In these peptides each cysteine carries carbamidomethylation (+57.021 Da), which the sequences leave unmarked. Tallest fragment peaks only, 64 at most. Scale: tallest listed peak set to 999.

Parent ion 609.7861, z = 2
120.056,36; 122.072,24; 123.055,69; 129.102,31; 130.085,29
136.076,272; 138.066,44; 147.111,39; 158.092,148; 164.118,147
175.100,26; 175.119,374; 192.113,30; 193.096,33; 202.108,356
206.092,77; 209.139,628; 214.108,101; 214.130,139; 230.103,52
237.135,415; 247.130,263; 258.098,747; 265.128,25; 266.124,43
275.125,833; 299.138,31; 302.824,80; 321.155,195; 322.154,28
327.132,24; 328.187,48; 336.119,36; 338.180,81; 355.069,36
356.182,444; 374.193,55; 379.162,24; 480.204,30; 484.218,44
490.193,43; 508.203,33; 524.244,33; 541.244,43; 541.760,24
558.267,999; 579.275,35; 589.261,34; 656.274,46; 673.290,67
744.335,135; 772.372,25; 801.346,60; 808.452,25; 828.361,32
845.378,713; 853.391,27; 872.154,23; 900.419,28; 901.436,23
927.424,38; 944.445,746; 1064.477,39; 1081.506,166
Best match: HHVTADGYYR 99%
Modified residues: none
Elemental formula: C54H75N17O16
Precursor mass error: -0.1 ppm
Explained intensity: 71%
Cleavages seen: 8 of 9
Protein match: Large ribosomal subunit protein bL32 (rpmF, B4ETC5)
Observed mass: 1217.558 Da
Peak assignments:
- y4, 558.267
- b2, 275.125
- y8, 944.445
- y7, 845.378
- internal HV-28, 209.139
- b3-18, 356.182
- internal HV, 237.135
- y1, 175.119
- Y immonium, 136.076
- a2, 247.130
- y2-17, 321.155
- y9, 1081.506
- y1-17, 158.092
- y6, 744.335
- y2, 338.180
- y5, 673.290
- b3, 374.193
- y3-17, 484.218
- y4-17, 541.244
- y9-17, 1064.477
- y8-17, 927.424
- internal DGY, 336.119
- internal YY-28, 299.138
- b6-18(2+), 322.154
- internal YY, 327.132

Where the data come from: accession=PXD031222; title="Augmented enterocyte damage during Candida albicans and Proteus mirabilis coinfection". Species in the dataset: Candida albicans and Proteus mirabilis HI4320. Sample details: strain: HI4320; medium: KBM cell culture medium; treatment: none (unconditioned medium); time: 5 h. Enzyme used for proteolysis: trypsin. The instrument was Q Exactive HF.